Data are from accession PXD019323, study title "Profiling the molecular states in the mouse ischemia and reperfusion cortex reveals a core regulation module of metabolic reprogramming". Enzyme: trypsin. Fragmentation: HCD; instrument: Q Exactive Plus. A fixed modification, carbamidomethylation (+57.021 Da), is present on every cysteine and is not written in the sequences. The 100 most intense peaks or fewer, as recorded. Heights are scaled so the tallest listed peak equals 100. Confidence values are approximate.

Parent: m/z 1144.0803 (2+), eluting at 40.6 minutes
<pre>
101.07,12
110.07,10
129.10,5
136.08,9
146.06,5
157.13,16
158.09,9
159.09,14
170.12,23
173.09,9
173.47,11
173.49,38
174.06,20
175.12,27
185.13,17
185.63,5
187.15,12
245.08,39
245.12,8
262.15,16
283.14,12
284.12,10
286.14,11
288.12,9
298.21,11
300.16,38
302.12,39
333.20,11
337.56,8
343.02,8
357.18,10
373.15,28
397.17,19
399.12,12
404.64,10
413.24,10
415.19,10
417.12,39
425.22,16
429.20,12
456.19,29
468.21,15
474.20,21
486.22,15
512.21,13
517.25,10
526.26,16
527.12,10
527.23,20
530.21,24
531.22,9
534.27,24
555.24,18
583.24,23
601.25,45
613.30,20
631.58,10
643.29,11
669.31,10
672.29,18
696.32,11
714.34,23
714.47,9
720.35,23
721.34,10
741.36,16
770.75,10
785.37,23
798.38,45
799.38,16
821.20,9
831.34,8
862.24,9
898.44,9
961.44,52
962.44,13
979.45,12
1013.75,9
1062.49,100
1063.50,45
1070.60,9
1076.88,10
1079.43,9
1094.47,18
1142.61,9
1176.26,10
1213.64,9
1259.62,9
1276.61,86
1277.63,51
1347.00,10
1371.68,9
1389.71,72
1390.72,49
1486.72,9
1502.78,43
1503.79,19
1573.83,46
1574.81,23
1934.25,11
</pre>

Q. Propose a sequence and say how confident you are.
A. ALDEGDIALLK[hydroxyisobutyryl]TYGQSTYSR (90%)

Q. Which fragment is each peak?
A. 175.12 is y1; 262.15 is y2; 425.22 is y3; 526.26 is y4; 613.30 is y5; 741.36 is y6; 798.38 is y7; 961.44 is y8; 1062.49 is y9; 1276.61 is y10; 1389.71 is y11; 1502.78 is y12; 1573.83 is y13; 185.13 is b2; 300.16 is b3; 429.20 is b4; 486.22 is b5; 601.25 is b6; 714.34 is b7; 785.37 is b8; 158.09 is y1-NH3; 245.12 is y2-NH3; 1371.68 is y11-H2O; 468.21 is b5-H2O; 583.24 is b6-H2O; 696.32 is b7-H2O; 157.13 is a2; 245.08 is int DE; 298.21 is int IAL; 357.18 is int GDIA; 413.24 is int DIAL; 415.19 is int LDEG; 417.12 is int DEGD; 101.07 is immonium Q; 136.08 is immonium Y; 799.38 is y7 isotope; 962.44 is y8 isotope; 1063.50 is y9 isotope; 1277.63 is y10 isotope; 1390.72 is y11 isotope; 1503.79 is y12 isotope

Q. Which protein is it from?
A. 26S proteasome regulatory subunit 7 (Psmc2, P46471), residues 24 to 43.

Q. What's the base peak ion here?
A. Peak m/z 1062.49 -> y9: the last 9 residues (TYGQSTYSR), charge 1+.

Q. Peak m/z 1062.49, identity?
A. The peak at m/z 1062.49 belongs to y9, i.e. the last 9 residues (TYGQSTYSR), charge 1+.

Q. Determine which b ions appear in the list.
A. b2, b3, b4, b5, b6, b7 and b8.